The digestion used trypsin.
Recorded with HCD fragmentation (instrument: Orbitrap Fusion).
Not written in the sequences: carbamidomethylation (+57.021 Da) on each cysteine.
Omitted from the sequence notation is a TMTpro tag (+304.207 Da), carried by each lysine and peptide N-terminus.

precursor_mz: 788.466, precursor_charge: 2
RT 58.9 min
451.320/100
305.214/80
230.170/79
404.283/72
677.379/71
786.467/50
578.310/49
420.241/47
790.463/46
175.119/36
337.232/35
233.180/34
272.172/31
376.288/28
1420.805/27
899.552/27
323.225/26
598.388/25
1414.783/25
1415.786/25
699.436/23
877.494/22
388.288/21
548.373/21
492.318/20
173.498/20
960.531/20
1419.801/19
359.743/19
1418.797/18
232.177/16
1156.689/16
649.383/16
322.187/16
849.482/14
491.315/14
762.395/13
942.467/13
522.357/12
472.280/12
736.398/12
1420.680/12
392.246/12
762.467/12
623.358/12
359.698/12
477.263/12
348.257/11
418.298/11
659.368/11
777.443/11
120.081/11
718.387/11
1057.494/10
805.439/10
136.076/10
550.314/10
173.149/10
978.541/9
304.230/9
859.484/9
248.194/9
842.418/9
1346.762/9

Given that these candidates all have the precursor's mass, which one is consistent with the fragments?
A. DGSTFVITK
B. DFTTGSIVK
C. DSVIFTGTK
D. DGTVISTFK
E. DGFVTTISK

The answer is D. The counts of b and y ions that match are 4 for A, 3 for B, 3 for C, 13 for D and 4 for E.

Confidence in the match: almost certain, 99%
Assigned peaks: 451.32 is y1, 598.39 is y2, 699.44 is y3, 786.47 is y4, 899.55 is y5, 1156.69 is y8, 420.24 is b1, 477.26 is b2, 578.31 is b3, 677.38 is b4, 790.46 is b5, 877.49 is b6, 978.54 is b7, 659.37 is b4-H2O, 859.48 is b6-H2O, 960.53 is b7-H2O, 392.25 is a1, 550.31 is a3, 649.38 is a4, 762.47 is a5, 120.08 is F immonium, 305.21 is cleaved tag